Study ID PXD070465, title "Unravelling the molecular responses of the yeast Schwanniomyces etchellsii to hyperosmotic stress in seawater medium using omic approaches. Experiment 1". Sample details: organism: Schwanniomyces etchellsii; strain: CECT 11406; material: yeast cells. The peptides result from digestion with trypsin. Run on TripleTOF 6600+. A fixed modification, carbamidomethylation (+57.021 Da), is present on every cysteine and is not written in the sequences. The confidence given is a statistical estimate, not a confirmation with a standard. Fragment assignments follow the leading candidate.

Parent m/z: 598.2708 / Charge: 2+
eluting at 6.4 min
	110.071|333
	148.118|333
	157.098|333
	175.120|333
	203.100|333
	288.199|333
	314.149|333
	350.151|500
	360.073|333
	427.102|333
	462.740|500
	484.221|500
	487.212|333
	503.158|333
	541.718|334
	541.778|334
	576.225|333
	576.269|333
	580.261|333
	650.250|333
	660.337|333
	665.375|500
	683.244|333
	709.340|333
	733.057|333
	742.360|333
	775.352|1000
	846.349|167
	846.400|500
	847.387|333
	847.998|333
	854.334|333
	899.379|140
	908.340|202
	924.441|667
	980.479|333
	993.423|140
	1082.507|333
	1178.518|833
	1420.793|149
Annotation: 110.071 is imm. H, 175.120 is y1, 288.199 is y2, 350.151 is b3, 650.250 is b6, 660.337 is y5, 775.352 is y6, 846.400 is y7, 908.340 is b8
First choice: (pyro)-QTHADNEELR (confident)
Modifications: cyclisation to pyroglutamate on the N-terminus | Precursor mass error: +0.4 ppm | Intensity explained: 26% | Backbone bonds with an ion: 6 of 9 | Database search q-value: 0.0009 | Measured neutral mass: 1194.527 Da | Residues whose order the peaks leave open: Q1-H3